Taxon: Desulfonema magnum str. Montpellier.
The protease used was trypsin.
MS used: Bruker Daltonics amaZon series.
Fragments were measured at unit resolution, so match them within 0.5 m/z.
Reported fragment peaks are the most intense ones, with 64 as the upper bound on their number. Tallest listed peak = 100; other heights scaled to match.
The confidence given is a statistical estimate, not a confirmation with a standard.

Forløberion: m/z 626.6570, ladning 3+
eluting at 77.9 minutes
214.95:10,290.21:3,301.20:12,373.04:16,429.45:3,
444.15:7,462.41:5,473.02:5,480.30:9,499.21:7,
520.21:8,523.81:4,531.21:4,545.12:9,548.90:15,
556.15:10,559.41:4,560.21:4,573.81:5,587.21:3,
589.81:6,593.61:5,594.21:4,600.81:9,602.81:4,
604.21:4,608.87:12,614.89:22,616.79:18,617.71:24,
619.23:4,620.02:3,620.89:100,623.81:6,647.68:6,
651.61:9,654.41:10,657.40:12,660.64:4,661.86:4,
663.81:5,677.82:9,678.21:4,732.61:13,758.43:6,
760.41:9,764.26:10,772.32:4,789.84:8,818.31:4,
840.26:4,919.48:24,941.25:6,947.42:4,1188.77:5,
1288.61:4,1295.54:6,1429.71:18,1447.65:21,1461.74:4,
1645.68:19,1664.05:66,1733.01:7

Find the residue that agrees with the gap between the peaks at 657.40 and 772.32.
Difference 114.92, in line with aspartate (D) (residue mass 115.03).

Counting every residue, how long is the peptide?
Length: 17 residues.

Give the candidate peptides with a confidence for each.
TLSEGDRVTFDVEQGPK
Certainty: 0.99

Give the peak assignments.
{"b2 or y4^2+": 214.95, "y3": 301.20, "y4": 429.45, "b9^2+": 480.30, "y10^2+": 560.21, "precursor-18^3+": 620.89, "y6": 657.40, "y7": 772.32, "y8": 919.48, "y13-18": 1429.71, "y13": 1447.65, "y15": 1664.05}

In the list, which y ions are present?
y3, y4, y6, y7, y8, y10, y13 and y15.

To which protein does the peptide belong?
Major cold shock protein (cspA1, A0A975BFX2), residues 40 to 56; the same sequence is also encoded elsewhere (other genes: 1).

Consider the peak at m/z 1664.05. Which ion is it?
Ion: y15. m/z: 1664.05. Corresponds to the last 15 residues (SEGDRVTFDVEQGPK), charge 1+.